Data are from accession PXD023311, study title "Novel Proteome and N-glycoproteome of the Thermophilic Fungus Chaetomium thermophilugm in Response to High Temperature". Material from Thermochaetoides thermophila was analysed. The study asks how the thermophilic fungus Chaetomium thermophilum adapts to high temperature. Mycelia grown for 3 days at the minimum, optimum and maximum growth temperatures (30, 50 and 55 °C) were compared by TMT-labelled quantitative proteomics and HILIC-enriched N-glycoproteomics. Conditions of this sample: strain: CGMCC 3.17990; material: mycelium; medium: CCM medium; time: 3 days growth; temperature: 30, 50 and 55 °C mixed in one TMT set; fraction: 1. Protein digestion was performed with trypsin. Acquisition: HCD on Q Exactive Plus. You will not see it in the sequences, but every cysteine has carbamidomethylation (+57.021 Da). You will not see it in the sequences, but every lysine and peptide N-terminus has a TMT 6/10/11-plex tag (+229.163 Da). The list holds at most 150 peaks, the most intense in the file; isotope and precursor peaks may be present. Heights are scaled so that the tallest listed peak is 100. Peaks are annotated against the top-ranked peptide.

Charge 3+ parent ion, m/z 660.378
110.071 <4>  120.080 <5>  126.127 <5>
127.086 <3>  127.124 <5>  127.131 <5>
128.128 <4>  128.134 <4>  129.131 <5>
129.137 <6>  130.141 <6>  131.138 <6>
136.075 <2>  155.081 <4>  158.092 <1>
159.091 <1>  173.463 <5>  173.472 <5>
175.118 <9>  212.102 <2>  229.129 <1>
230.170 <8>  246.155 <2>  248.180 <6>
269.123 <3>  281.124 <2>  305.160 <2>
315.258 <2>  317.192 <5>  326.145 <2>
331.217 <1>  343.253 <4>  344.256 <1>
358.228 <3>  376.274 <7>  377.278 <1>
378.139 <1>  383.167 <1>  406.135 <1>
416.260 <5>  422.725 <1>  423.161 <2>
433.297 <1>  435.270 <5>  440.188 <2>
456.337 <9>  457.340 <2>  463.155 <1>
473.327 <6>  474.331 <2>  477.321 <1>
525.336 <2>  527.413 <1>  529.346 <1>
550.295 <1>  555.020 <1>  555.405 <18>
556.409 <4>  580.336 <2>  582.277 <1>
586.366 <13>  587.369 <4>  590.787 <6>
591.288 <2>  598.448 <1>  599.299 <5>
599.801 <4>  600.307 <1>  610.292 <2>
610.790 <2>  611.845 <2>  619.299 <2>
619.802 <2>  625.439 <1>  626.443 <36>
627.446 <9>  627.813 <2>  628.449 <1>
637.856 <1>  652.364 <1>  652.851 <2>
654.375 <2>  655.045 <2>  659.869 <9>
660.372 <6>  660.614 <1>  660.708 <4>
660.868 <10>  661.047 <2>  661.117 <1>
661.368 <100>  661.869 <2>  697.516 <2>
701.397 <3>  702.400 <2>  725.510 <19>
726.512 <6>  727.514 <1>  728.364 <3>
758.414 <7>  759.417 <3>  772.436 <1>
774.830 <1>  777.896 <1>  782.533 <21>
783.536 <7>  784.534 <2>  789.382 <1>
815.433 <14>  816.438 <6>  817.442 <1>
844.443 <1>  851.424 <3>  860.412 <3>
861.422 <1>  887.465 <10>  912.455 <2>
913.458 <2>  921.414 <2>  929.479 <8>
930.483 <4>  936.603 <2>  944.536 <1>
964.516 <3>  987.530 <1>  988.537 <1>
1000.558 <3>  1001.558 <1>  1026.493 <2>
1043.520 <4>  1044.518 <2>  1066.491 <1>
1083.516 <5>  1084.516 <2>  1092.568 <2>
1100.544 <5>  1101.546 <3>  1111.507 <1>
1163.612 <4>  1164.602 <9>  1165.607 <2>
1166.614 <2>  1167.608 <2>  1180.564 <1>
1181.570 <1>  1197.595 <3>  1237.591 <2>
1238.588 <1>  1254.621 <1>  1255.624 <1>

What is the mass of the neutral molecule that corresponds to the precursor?
The calculation (m/z − 1.00728) × 3 returns 1978.112 Da.

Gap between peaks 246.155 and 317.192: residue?
Between the peaks lies a gap of 71.037, matching alanine (A), for which the residue mass is 71.037.

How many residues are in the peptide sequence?
Peptide length = 19 residues.

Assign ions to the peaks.
626.443 is b4 | 782.533 is b6 | 725.510 is b5 | 555.405 is b3 | 815.433 is y9 | 586.366 is y6 | 627.446 is b4 iso1 | 175.118 is y1 | 456.337 is b2 | 230.170 is tag ion | 929.479 is y10 | 783.536 is b6 iso1 | 758.414 is y8 | 130.141 is tag reporter | 726.512 is b5 iso1 | 129.137 is tag reporter | 131.138 is tag reporter | 816.438 is y9 iso1 | 590.787 is y13-NH3 2+ | 1083.516 is y12-NH3 | 127.124 is tag reporter | 129.131 is tag reporter | 127.131 is tag reporter | 1100.544 is y12 | 126.127 is tag reporter | 599.299 is y13 2+ | 317.192 is y3 | 416.260 is y4 | 343.253 is b1 | 128.134 is tag reporter | 556.409 is b3 iso1 | 930.483 is y10 iso1 | 128.128 is tag reporter | 155.081 is internal-GP | 587.369 is y6 iso1 | 599.801 is y13 2+ iso1 | 1043.520 is y11 | 269.123 is internal-PGN | 1197.595 is y13 | 701.397 is y7 | 759.417 is y8 iso1 | 1101.546 is y12 iso1 | 127.086 is internal-GP-CO | 1044.518 is y11 iso1 | 246.155 is y2 | 1237.591 is y14-NH3 | 619.299 is y14-NH3 2+ | 212.102 is internal-GPG | 1026.493 is y11-NH3 | 912.455 is y10-NH3 | 457.340 is b2 iso1 | 654.375 is precursor-H2O 3+ | 326.145 is internal-GPGN | 591.288 is y13-NH3 2+ iso1 | 1084.516 is y12-NH3 iso1 | 936.603 is b8 | 702.400 is y7 iso1 | 315.258 is a1 | 784.534 is b6 iso2 | 697.516 is a5 | 627.813 is y14 2+ | 913.458 is y10-NH3 iso1 | 619.802 is y14-NH3 2+ iso1 | 440.188 is internal-PGNNG | 817.442 is y9 iso2 | 1181.570 is y13-NH3 iso1 | 1180.564 is y13-NH3 | 344.256 is b1 iso1 | 1238.588 is y14-NH3 iso1 | 727.514 is b5 iso2 | 1255.624 is y14 iso1 | 527.413 is a3 | 383.167 is internal-PGNN | 628.449 is b4 iso2 | 158.092 is y1-NH3 | 1254.621 is y14 | 598.448 is a4 | 600.307 is y13 2+ iso2 | 529.346 is y5 | 229.129 is y2-NH3

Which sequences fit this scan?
{"ILVAVGPGNNGGDGLVAAR": 0.99}

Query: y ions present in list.
y1, y2, y3, y4, y5, y6, y7, y8, y9, y10, y11, y12, y13 and y14.

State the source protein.
NAD(P)H-hydrate epimerase (CTHT_0010540, G0S0M4, Chaetomium thermophilum), residues 53 to 71.

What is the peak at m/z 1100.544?
Ion y12 is the peak at m/z 1100.544: the last 12 residues (GNNGGDGLVAAR), charge 1+.